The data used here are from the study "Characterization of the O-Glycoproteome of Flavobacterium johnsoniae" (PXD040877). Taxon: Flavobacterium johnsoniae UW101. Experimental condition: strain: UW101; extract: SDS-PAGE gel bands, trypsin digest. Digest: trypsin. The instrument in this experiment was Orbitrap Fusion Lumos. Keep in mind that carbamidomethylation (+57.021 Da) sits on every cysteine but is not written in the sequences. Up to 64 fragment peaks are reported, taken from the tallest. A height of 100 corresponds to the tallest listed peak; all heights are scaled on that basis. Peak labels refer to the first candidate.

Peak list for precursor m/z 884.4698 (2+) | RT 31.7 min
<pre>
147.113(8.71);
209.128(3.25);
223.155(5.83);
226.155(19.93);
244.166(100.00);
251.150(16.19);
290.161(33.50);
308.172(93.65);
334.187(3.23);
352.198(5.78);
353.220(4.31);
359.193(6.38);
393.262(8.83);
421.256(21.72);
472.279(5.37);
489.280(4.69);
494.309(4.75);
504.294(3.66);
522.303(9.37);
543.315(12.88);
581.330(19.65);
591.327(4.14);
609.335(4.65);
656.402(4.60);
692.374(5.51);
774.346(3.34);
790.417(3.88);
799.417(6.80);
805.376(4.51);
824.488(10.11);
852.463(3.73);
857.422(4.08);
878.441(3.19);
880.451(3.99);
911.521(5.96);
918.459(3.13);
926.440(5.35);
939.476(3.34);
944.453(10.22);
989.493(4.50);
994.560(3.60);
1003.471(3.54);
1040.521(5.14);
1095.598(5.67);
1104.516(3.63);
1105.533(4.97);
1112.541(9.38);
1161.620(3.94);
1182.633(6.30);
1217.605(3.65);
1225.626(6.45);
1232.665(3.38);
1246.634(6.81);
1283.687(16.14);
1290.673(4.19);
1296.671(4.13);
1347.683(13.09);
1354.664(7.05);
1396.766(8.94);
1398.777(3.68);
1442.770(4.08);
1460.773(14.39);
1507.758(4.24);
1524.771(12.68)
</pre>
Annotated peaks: 147.113 -> y1, 223.155 -> int IH-CO, 226.155 -> y2-H2O, 244.166 -> y2, 251.150 -> int IH, 290.161 -> b3-H2O, 308.172 -> b3, 334.187 -> int HLT-H2O, 352.198 -> int HLT, 353.220 -> int PAIA, 359.193 -> y3, 393.262 -> a4, 421.256 -> b4, 472.279 -> y4, 494.309 -> a5, 504.294 -> b5-H2O, 522.303 -> b5, 543.315 -> y5, 581.330 -> int PAIALD, 591.327 -> b6-H2O, 609.335 -> b6, 656.402 -> y6, 692.374 -> b7-H2O, 790.417 -> y15-H2O^2, 799.417 -> y15^2, 824.488 -> y8, 857.422 -> b8, 880.451 -> b9-CH4SO, 911.521 -> y9, 926.440 -> b9-H2O, 944.453 -> b9, 994.560 -> y10-CH4SO, 1095.598 -> y11-CH4SO, 1112.541 -> b11, 1161.620 -> b12-CH4SO, 1182.633 -> y12-CH4SO, 1225.626 -> b12, 1232.665 -> b13-CH4SO, 1246.634 -> y12, 1283.687 -> y13-CH4SO, 1296.671 -> b13, 1347.683 -> y13, 1396.766 -> y14-CH4SO, 1460.773 -> y14, 1524.771 -> b15
Putative peptide: GIHLTSTM[Oxidation]SPAIALDPK
Confidence: very strong
Chemical formula: C77H130N20O25S
Calculated mass: 1766.9237 Da
Bond coverage: 13 of 16
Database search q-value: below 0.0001
Organism: Flavobacterium johnsoniae